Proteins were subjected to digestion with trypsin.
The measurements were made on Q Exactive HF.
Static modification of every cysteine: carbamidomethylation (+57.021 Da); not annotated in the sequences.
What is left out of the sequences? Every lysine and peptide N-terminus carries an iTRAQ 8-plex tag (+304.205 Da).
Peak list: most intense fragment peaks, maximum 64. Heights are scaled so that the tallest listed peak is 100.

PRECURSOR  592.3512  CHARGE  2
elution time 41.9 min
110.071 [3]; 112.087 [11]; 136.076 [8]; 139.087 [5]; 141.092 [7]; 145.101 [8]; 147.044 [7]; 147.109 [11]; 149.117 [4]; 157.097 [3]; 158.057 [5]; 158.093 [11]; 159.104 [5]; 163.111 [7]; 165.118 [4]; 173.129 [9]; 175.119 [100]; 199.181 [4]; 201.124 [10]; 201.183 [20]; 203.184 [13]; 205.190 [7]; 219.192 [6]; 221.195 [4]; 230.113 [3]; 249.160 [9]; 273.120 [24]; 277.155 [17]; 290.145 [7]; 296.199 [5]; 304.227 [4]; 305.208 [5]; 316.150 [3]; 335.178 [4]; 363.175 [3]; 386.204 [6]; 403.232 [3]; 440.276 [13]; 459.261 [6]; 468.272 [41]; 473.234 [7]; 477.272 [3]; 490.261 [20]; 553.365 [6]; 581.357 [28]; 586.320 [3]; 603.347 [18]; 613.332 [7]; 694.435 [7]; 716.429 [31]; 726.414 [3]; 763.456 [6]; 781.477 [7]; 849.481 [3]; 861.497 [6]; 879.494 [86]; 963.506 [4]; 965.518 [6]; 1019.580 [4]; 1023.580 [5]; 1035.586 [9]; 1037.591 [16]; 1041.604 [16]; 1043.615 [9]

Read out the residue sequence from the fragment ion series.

The precursor, m/z 592.3512 with charge state 2+, has neutral mass 1182.688 Da.

The y series is read from the C-terminus and starts from water plus a proton (19.018):
y1 175.119: +156.101 = R
y2 290.145: +115.026 = D
y3 403.232: +113.087 = L/I
y4 490.261: +87.029 = S
y5 603.347: +113.086 = L/I
y6 716.429: +113.082 = L/I
Last y ion to MH+: 467.27 = Y with the terminal +304.21

b-ion series, N-terminus onward, starting at 1.007 (a proton):
b1 468.272: +467.265 = Y with the terminal +304.21
b2 581.357: +113.085 = L/I
b3 694.435: +113.078 = L/I
b4 781.477: +87.042 = S
Whole peptide (MH+, less water) minus the last b ion: 384.21 = an unresolved gap

Match = YLISIDR, mass (calc.) = 1182.692 Da. Note that the steps do not separate L from I.

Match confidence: 99%
Ion assignments: 175.119 = y1+ | 468.272 = b1+ | 716.429 = y6+ | 581.357 = b2+ | 273.120 = y2-NH3+ | 490.261 = y4+ | 603.347 = y5+ | 440.276 = a1+ | 112.087 = immonium R-NH3 | 158.093 = y1-NH3+ | 201.124 = int IS | 173.129 = int IS-CO | 136.076 = immonium Y | 694.435 = b3+ | 781.477 = b4+ | 290.145 = y2+ | 473.234 = y4-NH3+ | 763.456 = b4-H2O+ | 553.365 = a2+ | 386.204 = y3-NH3+ | 316.150 = int SID | 403.232 = y3+ | 586.320 = y5-NH3+